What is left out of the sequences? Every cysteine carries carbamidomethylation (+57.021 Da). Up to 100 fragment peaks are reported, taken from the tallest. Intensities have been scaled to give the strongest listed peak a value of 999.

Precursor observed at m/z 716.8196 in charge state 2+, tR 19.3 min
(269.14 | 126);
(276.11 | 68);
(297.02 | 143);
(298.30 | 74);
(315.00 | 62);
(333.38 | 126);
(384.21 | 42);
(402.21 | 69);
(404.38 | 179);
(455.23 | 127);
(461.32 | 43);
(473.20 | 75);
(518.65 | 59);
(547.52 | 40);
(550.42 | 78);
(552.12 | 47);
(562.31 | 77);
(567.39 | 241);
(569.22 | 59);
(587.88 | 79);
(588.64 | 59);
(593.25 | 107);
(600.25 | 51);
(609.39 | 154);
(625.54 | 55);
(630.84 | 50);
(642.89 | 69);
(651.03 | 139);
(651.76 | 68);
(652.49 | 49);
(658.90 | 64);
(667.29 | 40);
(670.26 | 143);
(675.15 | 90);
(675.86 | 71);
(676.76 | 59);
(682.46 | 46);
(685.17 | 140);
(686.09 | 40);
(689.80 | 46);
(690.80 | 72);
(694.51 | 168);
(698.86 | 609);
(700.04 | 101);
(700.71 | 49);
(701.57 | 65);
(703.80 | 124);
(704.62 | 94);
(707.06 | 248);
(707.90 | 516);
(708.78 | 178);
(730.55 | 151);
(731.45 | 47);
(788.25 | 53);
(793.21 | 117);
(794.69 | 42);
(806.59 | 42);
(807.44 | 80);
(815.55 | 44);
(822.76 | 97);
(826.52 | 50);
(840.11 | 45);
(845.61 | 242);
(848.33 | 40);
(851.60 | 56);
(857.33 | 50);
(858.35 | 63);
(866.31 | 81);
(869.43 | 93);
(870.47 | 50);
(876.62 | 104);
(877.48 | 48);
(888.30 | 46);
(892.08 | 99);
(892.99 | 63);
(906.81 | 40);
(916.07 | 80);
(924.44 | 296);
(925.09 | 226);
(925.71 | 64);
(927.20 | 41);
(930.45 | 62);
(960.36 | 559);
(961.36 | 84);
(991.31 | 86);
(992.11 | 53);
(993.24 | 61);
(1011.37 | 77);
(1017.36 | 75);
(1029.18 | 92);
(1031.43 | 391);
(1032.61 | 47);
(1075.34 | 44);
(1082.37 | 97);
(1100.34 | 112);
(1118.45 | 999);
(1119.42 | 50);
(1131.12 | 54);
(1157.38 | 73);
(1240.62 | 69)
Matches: {"GGTVSADDYYAGTR": 0.99}
Chemical formula: C60H89N17O24
Calculated monoisotopic mass: 1431.6266 Da
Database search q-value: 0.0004
Protein match: D-hydantoinase (hyuA, A0A136WDC0)
Residues: 67-80
Protein's organism: Anaerotignum neopropionicum
Termini: one end was not made by the enzyme
Order not fixed by the main ion series: G1-T3, T13-R14
Assigned peaks:
- 1118.45: y(10)
- 960.36: y(8)
- 707.90: precursor-H2O++
- 1031.43: y(9)
- 845.61: y(7)
- 567.39: y(5)
- 404.38: y(4)
- 609.39: y(11)++
- 730.55: y(6)
- 455.23: b(6)-H2O
- 333.38: y(3)
- 961.36: y(8) iso1
- 866.31: b(9)
- 550.42: y(5)-NH3
- 473.20: b(6)
- 402.21: b(5)
- 1240.62: b(13)-H2O
- 276.11: y(2)
- 1119.42: y(10) iso1
- 1032.61: y(9) iso1
- 731.45: y(6) iso1
- 384.21: b(5)-H2O

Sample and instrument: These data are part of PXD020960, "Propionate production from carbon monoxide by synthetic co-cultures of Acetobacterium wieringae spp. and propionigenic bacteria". The study's record names Acetobacterium wieringae and Anaerotignum neopropionicum DSM 3847. Recorded for this sample: strain: Acetobacterium wieringae strain JM + Anaerotignum neopropionicum DSM 3847; material: cell pellet; treatment: carbon monoxide with 20 mM acetate; medium: basal medium with 1 mM formate, 0.1 g/L yeast extract, 20 mM acetate, CO/N2/CO2 (50:30:20) headspace; time: day 15; extract: SDS lysate, in-gel trypsin digest; fraction: gel slice 1. The digestion used trypsin. Acquired on LTQ Orbitrap with CID. Fragment tolerance: 0.5 m/z.